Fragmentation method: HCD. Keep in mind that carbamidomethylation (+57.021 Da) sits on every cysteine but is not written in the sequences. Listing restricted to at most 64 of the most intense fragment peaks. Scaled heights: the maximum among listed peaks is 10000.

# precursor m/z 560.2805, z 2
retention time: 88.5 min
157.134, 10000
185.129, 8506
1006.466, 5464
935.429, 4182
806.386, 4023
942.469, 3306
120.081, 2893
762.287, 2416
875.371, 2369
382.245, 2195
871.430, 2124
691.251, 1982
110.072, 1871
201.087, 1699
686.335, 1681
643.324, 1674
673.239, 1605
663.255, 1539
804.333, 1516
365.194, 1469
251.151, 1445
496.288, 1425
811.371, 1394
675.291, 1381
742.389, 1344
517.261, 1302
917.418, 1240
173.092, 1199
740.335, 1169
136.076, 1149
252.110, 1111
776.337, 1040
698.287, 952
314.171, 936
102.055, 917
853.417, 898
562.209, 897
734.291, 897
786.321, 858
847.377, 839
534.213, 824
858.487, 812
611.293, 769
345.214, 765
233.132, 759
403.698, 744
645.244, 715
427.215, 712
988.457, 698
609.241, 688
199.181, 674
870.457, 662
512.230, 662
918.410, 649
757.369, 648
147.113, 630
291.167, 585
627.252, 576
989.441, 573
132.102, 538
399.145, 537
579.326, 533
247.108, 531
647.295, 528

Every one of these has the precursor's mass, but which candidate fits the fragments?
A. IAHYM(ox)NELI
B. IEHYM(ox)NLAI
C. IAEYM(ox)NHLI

C, i.e. IAEYM(ox)NHLI.

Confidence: very high, 99%
Assignments: 102.055 (imm E), 110.072 (imm H), 132.102 (y(1)), 136.076 (imm Y), 157.134 (a(2)), 173.092 (internal AE-CO), 185.129 (b(2)), 201.087 (internal AE), 251.151 (internal HL), 252.110 (internal NH), 314.171 (b(3)), 365.194 (internal NHL), 382.245 (y(3)), 399.145 (internal M(ox)NH), 403.698 (y(6) 2+), 496.288 (y(4)), 512.230 (internal M(ox)NHL), 562.209 (internal YM(ox)NH), 579.326 (y(5)-CH4SO), 643.324 (y(5)), 742.389 (y(6)-CH4SO), 806.386 (y(6)), 811.371 (b(7)-CH4SO), 847.377 (a(7)), 871.430 (y(7)-CH4SO), 875.371 (b(7)), 917.418 (y(7)-H2O), 918.410 (y(7)-NH3), 935.429 (y(7)), 942.469 (y(8)-CH4SO), 988.457 (b(8)), 989.441 (y(8)-NH3), 1006.466 (y(8))